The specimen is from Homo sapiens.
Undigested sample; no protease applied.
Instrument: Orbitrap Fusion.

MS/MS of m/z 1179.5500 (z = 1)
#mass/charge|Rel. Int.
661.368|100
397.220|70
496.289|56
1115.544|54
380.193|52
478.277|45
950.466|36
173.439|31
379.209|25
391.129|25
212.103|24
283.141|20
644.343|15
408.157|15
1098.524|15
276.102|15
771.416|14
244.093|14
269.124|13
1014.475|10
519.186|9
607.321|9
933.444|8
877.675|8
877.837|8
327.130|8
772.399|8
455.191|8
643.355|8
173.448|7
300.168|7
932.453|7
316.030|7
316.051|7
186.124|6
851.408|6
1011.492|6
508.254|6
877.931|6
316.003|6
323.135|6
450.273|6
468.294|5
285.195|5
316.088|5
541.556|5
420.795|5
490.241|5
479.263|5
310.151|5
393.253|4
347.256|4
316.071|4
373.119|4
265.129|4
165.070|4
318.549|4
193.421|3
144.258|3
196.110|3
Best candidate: NEM(ox)QPNGKVF
Probability: 0.99
Elemental formula: C50H78N14O17S | Theoretical neutral mass: 1178.5390 Da | Mass error: +3.1 ppm | Bonds covered: 6 of 9 | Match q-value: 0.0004 | Measured neutral mass: 1178.543 Da
What each peak is:
mz,ion
393.253,y3
450.273,y4
661.368,y6
244.093,b2
391.129,b3
519.186,b4
1014.475,b9
644.343,y6-NH3
772.399,y7-NH3
327.130,b3-CH4SO
455.191,b4-CH4SO
851.408,b8-CH4SO
950.466,b9-CH4SO
1115.544,prec-CH4SO
269.124,PNG internal
285.195,GKV internal
300.168,NGK internal
397.220,PNGK internal
496.289,PNGKV internal